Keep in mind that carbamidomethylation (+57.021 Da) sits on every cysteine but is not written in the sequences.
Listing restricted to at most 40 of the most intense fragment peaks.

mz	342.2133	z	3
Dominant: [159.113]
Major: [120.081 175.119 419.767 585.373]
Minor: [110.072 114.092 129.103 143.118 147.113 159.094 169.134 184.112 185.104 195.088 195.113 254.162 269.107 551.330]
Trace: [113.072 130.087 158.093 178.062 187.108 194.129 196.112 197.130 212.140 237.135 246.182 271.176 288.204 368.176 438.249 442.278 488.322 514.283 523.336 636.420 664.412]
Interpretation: SVPRPSIIR - 0.99
PTMs: none; Formula: C45H81N15O12; Calculated monoisotopic mass: 1023.6189 Da; Share of listed intensity explained: 53%; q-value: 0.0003; Source protein: TOM7 (tom7, V5ILY4); Residues: 39-47; Organism: Neurospora crassa; Observed mass: 1023.618 Da
Fragment assignments: [(175.12, "y(1)"), (288.20, "y(2)"), (488.32, "y(4)"), (585.37, "y(5)"), (419.77, "y(7)++"), (187.11, "b(2)"), (158.09, "y(1)-NH3"), (271.18, "y(2)-NH3"), (159.11, "a(2)"), (169.13, "int(VP-CO)"), (197.13, "int(VP)"), (254.16, "int(PR)"), (438.25, "int(PRPS)"), (551.33, "int(PRPSI)"), (664.41, "int(PRPSII)")]

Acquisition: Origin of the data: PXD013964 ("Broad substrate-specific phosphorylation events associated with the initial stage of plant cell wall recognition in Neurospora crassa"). Sample: Neurospora crassa. Experimental condition: strain: FGSC 2489; genotype: wild type; medium: Vogel's salts, pre-grown on 2% sucrose; treatment: D-galacturonic acid + L-rhamnose; dose: 1 mM each; time: 2 minute. Peptides were produced with trypsin as the protease. The mass spectrometer was Q Exactive.